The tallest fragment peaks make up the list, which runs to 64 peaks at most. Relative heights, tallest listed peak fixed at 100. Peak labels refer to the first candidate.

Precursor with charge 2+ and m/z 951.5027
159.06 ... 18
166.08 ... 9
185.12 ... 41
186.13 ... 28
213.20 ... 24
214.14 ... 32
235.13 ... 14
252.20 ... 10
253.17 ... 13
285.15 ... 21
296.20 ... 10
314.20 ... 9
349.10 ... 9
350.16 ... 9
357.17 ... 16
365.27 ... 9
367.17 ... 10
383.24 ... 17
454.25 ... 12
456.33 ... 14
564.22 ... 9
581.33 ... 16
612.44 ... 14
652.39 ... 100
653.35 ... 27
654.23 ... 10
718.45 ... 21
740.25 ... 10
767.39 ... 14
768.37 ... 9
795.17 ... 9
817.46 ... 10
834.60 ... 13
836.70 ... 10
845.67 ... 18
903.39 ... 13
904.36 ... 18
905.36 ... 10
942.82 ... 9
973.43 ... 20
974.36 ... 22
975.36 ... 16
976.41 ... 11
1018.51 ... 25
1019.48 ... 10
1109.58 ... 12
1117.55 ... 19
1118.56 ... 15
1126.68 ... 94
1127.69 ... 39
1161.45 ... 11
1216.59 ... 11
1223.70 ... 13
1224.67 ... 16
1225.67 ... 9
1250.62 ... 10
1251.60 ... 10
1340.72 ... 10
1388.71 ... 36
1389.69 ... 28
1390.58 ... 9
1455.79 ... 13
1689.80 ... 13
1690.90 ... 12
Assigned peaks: {"357.17": "y3 +GDR(+10)", "456.33": "y4 +V", "652.39": "y6 +PV", "904.36": "y8 +HD", "1018.51": "y9 +N", "1117.55": "y10 +V", "1216.59": "y11 +V", "1388.71": "y13 +GD", "795.17": "y15(2+) +SI", "1689.80": "y16 +T", "845.67": "y16(2+)", "213.20": "b2 +LV", "314.20": "b3 +T", "1250.62": "b12", "296.20": "b3-H2O", "383.24": "b4-H2O", "185.12": "y1 or a2", "767.39": "y7 or b8-H2O", "942.82": "parent-H2O(2+)", "653.35": "y6 13C", "905.36": "y8 13C", "1019.48": "y9 13C", "1389.69": "y13 13C", "1690.90": "y16 13C"}
ID: LVTSIGDVVNHDPVVGDR(+10)
Est. probability: 99%
Monoisotopic mass: 1900.9882 Da; Precursor error: +1.4 ppm; Bonds covered: 10 of 17; Protein's organism: Homo sapiens

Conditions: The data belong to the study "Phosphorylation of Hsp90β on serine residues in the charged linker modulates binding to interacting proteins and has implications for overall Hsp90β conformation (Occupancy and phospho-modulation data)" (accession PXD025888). Sample from Homo sapiens. The mass spectrometer used for acquisition was Orbitrap Fusion. Fragment tolerance: 0.5 m/z.